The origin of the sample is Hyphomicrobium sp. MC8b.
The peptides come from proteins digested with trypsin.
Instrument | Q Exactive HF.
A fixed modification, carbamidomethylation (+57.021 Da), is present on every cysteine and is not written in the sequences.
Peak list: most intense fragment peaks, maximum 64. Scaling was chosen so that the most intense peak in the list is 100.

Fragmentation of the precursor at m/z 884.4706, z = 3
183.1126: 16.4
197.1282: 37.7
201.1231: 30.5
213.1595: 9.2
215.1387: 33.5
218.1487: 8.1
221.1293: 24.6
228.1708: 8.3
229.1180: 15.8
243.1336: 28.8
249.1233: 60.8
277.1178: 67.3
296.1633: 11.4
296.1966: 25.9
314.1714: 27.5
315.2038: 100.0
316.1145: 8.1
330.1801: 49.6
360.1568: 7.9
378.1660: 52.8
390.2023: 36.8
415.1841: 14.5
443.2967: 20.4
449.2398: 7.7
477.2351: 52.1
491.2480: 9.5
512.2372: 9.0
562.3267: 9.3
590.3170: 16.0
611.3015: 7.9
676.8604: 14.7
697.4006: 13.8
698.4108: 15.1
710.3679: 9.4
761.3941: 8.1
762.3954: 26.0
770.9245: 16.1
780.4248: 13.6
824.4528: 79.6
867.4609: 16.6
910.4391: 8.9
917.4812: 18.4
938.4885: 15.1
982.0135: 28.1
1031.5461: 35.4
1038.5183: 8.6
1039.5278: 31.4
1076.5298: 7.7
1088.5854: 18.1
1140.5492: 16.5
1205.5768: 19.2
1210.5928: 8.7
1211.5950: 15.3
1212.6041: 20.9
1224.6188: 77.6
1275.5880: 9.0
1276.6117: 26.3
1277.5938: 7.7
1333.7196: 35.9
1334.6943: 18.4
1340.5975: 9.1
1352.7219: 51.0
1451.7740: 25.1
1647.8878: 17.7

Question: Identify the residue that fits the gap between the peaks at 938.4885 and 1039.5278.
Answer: Spacing 101.0393 -> threonine (T), residue mass 101.0477.

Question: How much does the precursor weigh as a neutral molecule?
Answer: The neutral mass is 2650.390 Da, from (m/z − 1.00728) × 3.

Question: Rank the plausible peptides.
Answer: {"VTFEIVEADPVVKGQTASSSYKPAK": "confident, 99%"}

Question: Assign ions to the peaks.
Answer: b2-H2O+ 183.1126 | internal PV 197.1282 | b2+ 201.1231 | internal IV 213.1595 | internal EI-CO 215.1387 | y2+ 218.1487 | internal TF-CO 221.1293 | internal VK 228.1708 | internal VE 229.1180 | internal EI 243.1336 | internal TF 249.1233 | internal FE 277.1178 | internal PVV 296.1966 | y3+ 315.2038 | internal EAD 316.1145 | b3-H2O+ 330.1801 | internal TFE-H2O 360.1568 | internal TFE 378.1660 | internal FEI 390.2023 | internal VEAD 415.1841 | y4+ 443.2967 | a4+ 449.2398 | b4+ 477.2351 | internal TFEI 491.2480 | b5+ 590.3170 | y13++ 676.8604 | y7+ 780.4248 | y16++ 824.4528 | y8+ 867.4609 | y18++ 917.4812 | y9+ 938.4885 | y19++ 982.0135 | y20++ 1031.5461 | y10+ 1039.5278 | y12+ 1224.6188 | y13-H2O+ 1334.6943 | y13+ 1352.7219 | y14+ 1451.7740 | y16+ 1647.8878

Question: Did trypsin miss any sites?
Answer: Total missed: 1 (after K13).